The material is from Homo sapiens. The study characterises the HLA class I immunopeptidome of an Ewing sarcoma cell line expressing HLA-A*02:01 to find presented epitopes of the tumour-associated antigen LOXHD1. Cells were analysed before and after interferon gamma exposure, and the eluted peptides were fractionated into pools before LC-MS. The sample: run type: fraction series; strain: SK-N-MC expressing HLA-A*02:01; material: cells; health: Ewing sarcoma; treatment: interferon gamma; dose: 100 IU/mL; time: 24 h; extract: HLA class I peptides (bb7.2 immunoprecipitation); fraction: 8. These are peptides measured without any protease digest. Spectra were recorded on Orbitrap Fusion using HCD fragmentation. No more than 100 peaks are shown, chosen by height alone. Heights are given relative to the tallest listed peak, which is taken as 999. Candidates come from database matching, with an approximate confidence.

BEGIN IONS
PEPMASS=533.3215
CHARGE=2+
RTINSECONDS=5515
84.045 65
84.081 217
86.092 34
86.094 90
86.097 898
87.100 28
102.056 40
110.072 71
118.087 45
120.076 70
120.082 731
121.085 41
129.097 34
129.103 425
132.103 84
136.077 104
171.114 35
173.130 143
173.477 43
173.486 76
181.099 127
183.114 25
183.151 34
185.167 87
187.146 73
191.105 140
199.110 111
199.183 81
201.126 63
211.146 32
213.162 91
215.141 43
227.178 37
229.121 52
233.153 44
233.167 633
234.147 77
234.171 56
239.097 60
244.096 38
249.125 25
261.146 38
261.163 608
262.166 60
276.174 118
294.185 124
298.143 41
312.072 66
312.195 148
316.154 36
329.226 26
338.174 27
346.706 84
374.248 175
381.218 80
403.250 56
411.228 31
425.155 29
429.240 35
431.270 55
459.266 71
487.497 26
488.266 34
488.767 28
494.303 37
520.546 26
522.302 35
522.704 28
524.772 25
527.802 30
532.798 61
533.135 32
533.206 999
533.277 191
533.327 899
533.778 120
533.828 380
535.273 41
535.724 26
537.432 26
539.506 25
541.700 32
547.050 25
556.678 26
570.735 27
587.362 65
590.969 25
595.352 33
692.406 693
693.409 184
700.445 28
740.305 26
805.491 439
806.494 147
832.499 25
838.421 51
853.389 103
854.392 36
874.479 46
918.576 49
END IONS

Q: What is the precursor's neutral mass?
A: That works out to 1064.628 Da: (m/z − 1.00728) × 2.

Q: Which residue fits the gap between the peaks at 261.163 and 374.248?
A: It works out to 113.085, which fits leucine or isoleucine (L/I) (residue mass 113.084).

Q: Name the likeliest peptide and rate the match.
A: FLLPTIFKS, 99%

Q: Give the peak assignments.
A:
- 84.08: Imm-K-NH3
- 86.10: Imm-L/I
- 87.10: Imm-L/I isotope
- 120.08: Imm-F
- 121.09: Imm-F isotope
- 171.11: int PT-CO
- 181.10: int PT-H2O
- 183.15: int LP-CO
- 187.15: int TI-CO
- 199.11: int PT
- 199.18: int LL-CO
- 211.15: int LP
- 215.14: int TI
- 227.18: int LL
- 233.17: a2
- 234.15: y2
- 234.17: a2 isotope
- 261.16: b2
- 262.17: b2 isotope
- 276.17: int FK
- 294.19: int LPT-H2O
- 312.20: int LPT
- 346.71: y6++
- 374.25: b3
- 381.22: y3
- 403.25: y7++
- 459.27: int PTIF
- 494.30: y4
- 533.33: parent++
- 533.83: parent++ isotope
- 587.36: int PTIFK
- 595.35: y5
- 692.41: y6
- 693.41: y6 isotope
- 805.49: y7
- 806.49: y7 isotope
- 832.50: b7
- 918.58: y8

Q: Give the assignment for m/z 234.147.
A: Ion y2 is the peak at m/z 234.147: the last 2 residues (KS), charge 1+.

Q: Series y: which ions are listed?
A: y2, y3, y4, y5, y6, y7 and y8.